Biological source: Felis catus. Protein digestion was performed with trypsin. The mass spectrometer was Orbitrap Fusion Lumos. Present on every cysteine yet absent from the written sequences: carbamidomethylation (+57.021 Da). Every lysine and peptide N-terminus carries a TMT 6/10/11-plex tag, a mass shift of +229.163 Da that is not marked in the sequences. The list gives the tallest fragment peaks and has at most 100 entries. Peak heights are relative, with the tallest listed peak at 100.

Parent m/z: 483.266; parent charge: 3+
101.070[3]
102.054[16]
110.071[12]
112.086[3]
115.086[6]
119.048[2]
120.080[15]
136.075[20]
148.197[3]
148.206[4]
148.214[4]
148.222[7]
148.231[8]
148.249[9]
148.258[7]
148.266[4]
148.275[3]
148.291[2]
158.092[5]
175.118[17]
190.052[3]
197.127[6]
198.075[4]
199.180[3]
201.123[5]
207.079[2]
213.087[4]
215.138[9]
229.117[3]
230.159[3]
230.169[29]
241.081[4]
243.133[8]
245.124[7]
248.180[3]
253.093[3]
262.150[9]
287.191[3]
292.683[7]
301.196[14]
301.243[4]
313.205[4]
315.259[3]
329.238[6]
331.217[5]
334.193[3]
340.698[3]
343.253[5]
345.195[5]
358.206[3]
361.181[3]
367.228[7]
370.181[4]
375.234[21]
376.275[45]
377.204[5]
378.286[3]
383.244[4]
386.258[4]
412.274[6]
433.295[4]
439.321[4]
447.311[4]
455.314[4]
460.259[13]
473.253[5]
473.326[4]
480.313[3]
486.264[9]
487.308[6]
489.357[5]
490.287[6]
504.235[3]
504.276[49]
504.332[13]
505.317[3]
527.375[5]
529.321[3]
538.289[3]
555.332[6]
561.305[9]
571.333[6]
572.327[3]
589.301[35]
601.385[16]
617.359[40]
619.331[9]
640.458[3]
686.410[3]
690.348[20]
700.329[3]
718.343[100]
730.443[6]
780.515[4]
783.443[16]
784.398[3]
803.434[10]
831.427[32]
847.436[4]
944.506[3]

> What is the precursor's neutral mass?
1446.776 Da, obtained as 3 × (m/z − 1.00728).

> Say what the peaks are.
[(175.118, "y1 +R"), (262.150, "y2 +S"), (375.234, "y3 +I"), (504.276, "y4 +E"), (617.359, "y5 +L"), (730.443, "y6 +L"), (331.217, "b1 +T"), (460.259, "b2 +E"), (589.301, "b3 +E"), (718.343, "b4 +E"), (831.427, "b5 +L"), (944.506, "b6 +L"), (158.092, "y1-NH3"), (245.124, "y2-NH3"), (358.206, "y3-NH3"), (486.264, "y4-H2O"), (700.329, "b4-H2O"), (561.305, "a3"), (690.348, "a4"), (803.434, "a5"), (201.123, "IS internal"), (215.138, "EL-CO internal"), (243.133, "EL internal"), (102.054, "Imm-E"), (112.086, "Imm-R-NH3"), (230.169, "cleaved tag")]

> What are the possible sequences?
TEEELLEISR
Conf.: very strong, 99%
Other contenders: none in contention